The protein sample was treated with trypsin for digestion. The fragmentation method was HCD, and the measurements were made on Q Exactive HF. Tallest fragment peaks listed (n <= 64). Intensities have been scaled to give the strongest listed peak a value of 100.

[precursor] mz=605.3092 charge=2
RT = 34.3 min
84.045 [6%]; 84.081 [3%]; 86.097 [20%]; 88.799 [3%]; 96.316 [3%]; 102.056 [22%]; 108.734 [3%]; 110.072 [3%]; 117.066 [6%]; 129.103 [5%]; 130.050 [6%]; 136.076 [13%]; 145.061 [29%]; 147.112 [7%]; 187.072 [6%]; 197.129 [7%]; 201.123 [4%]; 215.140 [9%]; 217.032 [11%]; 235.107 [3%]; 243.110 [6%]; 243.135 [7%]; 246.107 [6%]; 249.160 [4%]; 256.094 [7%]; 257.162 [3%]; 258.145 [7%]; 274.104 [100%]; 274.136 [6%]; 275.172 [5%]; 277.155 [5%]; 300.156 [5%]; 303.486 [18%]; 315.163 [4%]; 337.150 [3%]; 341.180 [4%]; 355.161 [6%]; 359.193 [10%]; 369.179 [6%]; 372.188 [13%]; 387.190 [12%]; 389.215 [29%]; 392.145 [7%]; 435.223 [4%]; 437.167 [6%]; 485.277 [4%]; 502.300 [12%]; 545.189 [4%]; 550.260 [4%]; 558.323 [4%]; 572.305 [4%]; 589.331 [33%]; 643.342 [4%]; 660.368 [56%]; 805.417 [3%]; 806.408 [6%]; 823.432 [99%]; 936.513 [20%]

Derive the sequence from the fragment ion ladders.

The precursor ion (m/z 605.3092, charge 2+) has a neutral mass of 1208.604 Da.

y ions, from the C-terminus, starting at water plus a proton (19.018):
y1 147.112: +128.094 = K
y2 275.172: +128.060 = Q
y3 389.215: +114.043 = N
y4 502.300: +113.085 = L/I
y5 589.331: +87.031 = S
y6 660.368: +71.037 = A
y7 823.432: +163.064 = Y
y8 936.513: +113.081 = L/I
Beyond the last y ion, up to the whole peptide (MH+): 273.10 = a gap consistent with S + W

b ions read from the N-terminal end; the starting point is a proton (1.007):
b2 145.061: +144.054 = a gap consistent with G + S
b3 274.104: +129.043 = E
b4 387.190: +113.086 = L/I

Result: (144.054 Da)ELYASLNQK, incomplete where a mass is shown. L is written for L/I.

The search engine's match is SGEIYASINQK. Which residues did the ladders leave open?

144.054: SG, 144.053 by calculation
Its calculated mass is 1208.604 Da, and the precursor gives 1208.604.

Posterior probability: 0.99
Matched peaks:
147.112	y1
275.172	y2
389.215	y3
502.300	y4
589.331	y5
660.368	y6
823.432	y7
936.513	y8
145.061	b2
274.104	b3
387.190	b4
129.103	y1-H2O
257.162	y2-H2O
258.145	y2-NH3
372.188	y3-NH3
485.277	y4-NH3
572.305	y5-NH3
643.342	y6-NH3
805.417	y7-H2O
806.408	y7-NH3
256.094	b3-H2O
369.179	b4-H2O
117.066	a2
246.107	a3
359.193	a4
187.072	internal GE
201.123	internal SI
215.140	internal EI-CO
235.107	internal YA
243.110	internal NQ
243.135	internal EI
249.160	internal IY-CO
277.155	internal IY
300.156	internal GEI
435.223	internal IYAS
84.045	imm(E-H2O)
84.081	imm(K-NH3)
86.097	imm(L/I)
102.056	imm(E)
136.076	imm(Y)